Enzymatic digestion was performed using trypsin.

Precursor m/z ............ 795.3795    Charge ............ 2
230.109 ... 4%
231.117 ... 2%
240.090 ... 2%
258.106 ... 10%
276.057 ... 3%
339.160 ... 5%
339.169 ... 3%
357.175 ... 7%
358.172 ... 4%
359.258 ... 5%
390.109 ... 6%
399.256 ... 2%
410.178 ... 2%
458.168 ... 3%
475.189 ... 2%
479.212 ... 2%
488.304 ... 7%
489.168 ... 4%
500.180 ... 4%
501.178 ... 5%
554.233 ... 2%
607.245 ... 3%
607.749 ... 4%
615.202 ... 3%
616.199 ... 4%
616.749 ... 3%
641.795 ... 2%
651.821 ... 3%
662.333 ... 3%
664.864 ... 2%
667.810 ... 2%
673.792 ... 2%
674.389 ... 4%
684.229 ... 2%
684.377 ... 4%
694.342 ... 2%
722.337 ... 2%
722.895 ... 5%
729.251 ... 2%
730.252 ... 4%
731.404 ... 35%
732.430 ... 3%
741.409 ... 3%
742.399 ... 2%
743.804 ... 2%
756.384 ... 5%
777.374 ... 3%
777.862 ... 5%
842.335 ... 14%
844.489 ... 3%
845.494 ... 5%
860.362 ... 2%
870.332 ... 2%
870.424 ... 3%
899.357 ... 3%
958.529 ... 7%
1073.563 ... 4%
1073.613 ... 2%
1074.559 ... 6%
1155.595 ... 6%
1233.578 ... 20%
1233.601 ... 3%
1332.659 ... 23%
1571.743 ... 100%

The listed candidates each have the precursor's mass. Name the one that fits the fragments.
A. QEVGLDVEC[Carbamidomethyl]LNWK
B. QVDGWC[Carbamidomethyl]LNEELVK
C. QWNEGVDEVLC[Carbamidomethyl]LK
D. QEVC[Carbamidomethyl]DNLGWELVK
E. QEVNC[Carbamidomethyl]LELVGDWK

D

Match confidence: confident, 99%
Assigned peaks:
- y(4), 488.304
- y(5) +W, 674.389
- y(6) +G, 731.404
- y(7) +L, 844.489
- y(8) +N, 958.529
- y(9) +D, 1073.563
- y(10) +C[Carbamidomethyl], 1233.601
- y(11) +V, 1332.659
- b(2) +QE, 258.106
- b(3) +V, 357.175
- y(12)-H2O^2, 722.337
- b(3)-H2O, 339.169
- b(4)-NH3, 500.180
- b(5)-NH3, 615.202
- b(6)-NH3, 729.251
- b(7)-NH3, 842.335
- b(8)-NH3, 899.357
- C[Carbamidomethyl]DN internal, 390.109